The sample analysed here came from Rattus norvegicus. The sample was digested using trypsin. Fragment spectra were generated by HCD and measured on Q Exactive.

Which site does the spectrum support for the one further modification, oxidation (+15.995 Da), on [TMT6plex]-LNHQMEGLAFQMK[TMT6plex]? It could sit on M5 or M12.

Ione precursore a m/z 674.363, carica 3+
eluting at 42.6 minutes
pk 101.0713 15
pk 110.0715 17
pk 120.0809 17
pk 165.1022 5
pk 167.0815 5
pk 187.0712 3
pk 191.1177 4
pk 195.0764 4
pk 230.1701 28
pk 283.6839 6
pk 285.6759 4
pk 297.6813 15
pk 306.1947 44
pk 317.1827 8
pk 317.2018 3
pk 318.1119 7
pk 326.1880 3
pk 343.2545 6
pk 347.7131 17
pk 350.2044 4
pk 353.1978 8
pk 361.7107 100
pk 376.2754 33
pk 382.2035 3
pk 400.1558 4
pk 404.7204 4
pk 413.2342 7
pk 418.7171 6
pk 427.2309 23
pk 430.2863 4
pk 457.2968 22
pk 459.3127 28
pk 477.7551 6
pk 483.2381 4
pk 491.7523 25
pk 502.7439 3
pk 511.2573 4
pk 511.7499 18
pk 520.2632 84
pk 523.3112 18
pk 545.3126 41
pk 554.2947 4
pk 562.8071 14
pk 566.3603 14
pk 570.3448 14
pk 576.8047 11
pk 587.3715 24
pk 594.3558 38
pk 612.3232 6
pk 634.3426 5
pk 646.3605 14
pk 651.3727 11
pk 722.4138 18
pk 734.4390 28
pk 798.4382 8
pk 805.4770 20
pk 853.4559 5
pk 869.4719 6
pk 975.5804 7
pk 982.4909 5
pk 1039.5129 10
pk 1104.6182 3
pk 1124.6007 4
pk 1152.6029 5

On the basis of b5++ at 427.2309, b6++ at 491.7523 and b7++ at 520.2632, the site that fits is M12, not M5. The modification lies on M12, hence [TMT6plex]-LNHQMEGLAFQM[Oxidation]K[TMT6plex].

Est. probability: 99%
Fragment matches: 101.0713 (Imm-Q); 110.0715 (Imm-H); 120.0809 (Imm-F); 187.0712 (int. EG); 230.1701 (cleaved tag); 297.6813 (b3++); 318.1119 (int. MEG); 326.1880 (y3++); 343.2545 (b1+); 353.1978 (b4-NH3++); 361.7107 (b4++); 376.2754 (y1+); 418.7171 (b5-NH3++); 427.2309 (b5++); 457.2968 (b2+); 459.3127 (y2-CH4SO+); 483.2381 (b6-NH3++); 491.7523 (b6++); 511.2573 (b7-H2O++); 511.7499 (b7-NH3++); 520.2632 (b7++); 523.3112 (y2+); 566.3603 (a3+); 576.8047 (b8++); 587.3715 (y3-CH4SO+); 594.3558 (b3+); 612.3232 (b9++); 634.3426 (y3-NH3+); 651.3727 (y3+); 722.4138 (b4+); 734.4390 (y4-CH4SO+); 798.4382 (y4+); 805.4770 (y5-CH4SO+); 853.4559 (b5+); 869.4719 (y5+); 975.5804 (y7-CH4SO+); 982.4909 (b6+); 1039.5129 (b7+); 1104.6182 (y8-CH4SO+); 1124.6007 (a8+); 1152.6029 (b8+)